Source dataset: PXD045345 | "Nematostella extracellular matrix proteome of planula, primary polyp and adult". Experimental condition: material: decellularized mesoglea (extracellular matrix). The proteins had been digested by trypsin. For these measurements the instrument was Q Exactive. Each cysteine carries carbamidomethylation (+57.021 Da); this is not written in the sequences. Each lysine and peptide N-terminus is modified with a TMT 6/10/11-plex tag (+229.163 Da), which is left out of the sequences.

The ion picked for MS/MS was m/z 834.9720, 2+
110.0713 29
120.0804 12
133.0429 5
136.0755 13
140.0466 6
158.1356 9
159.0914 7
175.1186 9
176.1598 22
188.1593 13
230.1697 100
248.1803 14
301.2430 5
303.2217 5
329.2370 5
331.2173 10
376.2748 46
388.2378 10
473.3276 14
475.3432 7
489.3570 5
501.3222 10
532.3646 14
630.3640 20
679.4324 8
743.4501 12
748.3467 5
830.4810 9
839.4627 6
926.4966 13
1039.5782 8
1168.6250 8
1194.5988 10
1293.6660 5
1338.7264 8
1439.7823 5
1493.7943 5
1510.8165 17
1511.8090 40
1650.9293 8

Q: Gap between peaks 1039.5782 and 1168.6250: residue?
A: Gap of 129.0468 observed, consistent with residue mass 129.0426 for glutamate (E).

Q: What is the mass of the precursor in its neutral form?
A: 1667.929 Da [(m/z − 1.00728) × 2].

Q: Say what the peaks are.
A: {"376.2748": "y1", "475.3432": "y2", "532.3646": "y3", "679.4324": "y4", "839.4627": "y5", "926.4966": "y6", "1039.5782": "y7", "1168.6250": "y8", "1338.7264": "y10", "331.2173": "b1", "388.2378": "b2", "501.3222": "b3", "630.3640": "b4", "743.4501": "b5", "830.4810": "b6", "1194.5988": "b9", "1293.6660": "b10", "303.2217": "a1", "473.3276": "a3", "120.0804": "imm. F", "133.0429": "imm. C(cam)", "230.1697": "cleaved tag"}

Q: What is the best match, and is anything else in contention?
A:
* TGIELSCFGVK	firm, 99%

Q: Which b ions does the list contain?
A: b1, b2, b3, b4, b5, b6, b9 and b10.